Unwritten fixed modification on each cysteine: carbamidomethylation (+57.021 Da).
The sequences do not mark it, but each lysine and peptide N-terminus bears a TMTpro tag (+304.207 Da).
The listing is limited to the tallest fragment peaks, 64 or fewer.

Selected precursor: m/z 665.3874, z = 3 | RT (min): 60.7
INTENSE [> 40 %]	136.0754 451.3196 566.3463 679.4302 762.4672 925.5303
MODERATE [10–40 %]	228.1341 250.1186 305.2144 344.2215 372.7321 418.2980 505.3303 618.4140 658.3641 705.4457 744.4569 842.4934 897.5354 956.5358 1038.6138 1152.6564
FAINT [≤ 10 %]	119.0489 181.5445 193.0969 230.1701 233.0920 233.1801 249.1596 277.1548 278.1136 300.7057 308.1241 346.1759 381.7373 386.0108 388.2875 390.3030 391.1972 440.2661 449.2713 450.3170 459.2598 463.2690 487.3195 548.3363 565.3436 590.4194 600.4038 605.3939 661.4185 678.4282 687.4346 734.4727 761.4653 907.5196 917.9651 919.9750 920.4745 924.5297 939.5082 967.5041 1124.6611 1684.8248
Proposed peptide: ISLSGYINYLDK (prob. 0.99)
Formula: C80[13C]14H150N16[15N]4O26
Calculated monoisotopic mass: 1993.1381 Da
Intensity explained: 86%
Protein: WD repeat-containing protein 1 (Wdr1, O88342)
Protein positions: 295-306
Taxon: Mus musculus
Cleavage: one end was not made by the enzyme
Ions assigned: y1 (451.3196), y2 (566.3463), y3 (679.4302), y4 (842.4934), y5 (956.5358), b1 (418.2980), b2 (505.3303), b3 (618.4140), b4 (705.4457), b5 (762.4672), b6 (925.5303), b7 (1038.6138), b8 (1152.6564), y2-H2O (548.3363), y3-H2O (661.4185), y5-NH3 (939.5082), b2-H2O (487.3195), b3-H2O (600.4038), b4-H2O (687.4346), b5-H2O (744.4569), b6-H2O (907.5196), a1 (390.3030), a3 (590.4194), a5 (734.4727), a6 (897.5354), a8 (1124.6611), int IN (228.1341), int YI-CO (249.1596), int NY-CO (250.1186), int YI (277.1548), int NY (278.1136), int SGY (308.1241), int YIN (391.1972), imm. Y (136.0754), intact tag (305.2144)

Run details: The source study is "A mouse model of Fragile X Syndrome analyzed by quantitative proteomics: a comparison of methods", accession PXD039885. The material is from Mus musculus. Recorded for this sample: material: cerebellum; tmt mix: wild type and Fmr1 knockout. Proteins were digested with trypsin. Instrument = Orbitrap Eclipse; fragmentation = HCD.